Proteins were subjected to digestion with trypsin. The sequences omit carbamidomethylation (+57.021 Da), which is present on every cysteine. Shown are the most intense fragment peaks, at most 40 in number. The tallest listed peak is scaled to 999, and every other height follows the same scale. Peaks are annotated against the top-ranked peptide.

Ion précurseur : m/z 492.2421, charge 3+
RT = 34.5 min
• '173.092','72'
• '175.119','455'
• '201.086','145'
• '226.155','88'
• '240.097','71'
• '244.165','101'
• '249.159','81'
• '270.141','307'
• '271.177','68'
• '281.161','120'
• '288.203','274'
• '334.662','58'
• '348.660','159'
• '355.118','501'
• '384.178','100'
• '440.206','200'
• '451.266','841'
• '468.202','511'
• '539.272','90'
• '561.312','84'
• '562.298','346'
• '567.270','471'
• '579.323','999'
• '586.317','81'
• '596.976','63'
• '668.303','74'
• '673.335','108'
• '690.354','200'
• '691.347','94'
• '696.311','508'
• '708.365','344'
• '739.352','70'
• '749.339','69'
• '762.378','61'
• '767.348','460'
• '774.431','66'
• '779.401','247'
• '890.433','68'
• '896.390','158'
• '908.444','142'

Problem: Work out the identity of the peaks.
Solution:
m/z 579.323: y4
m/z 451.266: y3
m/z 468.202: b4
m/z 696.311: b6
m/z 355.118: b3
m/z 567.270: b5
m/z 767.348: b7
m/z 175.119: y1
m/z 562.298: y4-NH3
m/z 708.365: y5
m/z 288.203: y2
m/z 779.401: y6
m/z 690.354: y5-H2O
m/z 440.206: a4
m/z 348.660: b6++
m/z 896.390: b8
m/z 201.086: EA internal
m/z 908.444: y7
m/z 384.178: b7++
m/z 539.272: a5
m/z 561.312: y4-H2O
m/z 173.092: EA-CO internal
m/z 739.352: a7
m/z 749.339: b7-H2O
m/z 271.177: y2-NH3
m/z 890.433: y7-H2O
m/z 762.378: y6-NH3

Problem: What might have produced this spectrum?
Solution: CGHLVEAEQYIR
How sure: 99%

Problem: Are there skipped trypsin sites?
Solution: None were missed.

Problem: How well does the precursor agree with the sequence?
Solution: The computed m/z is 492.2418; the error is therefore +0.7 ppm.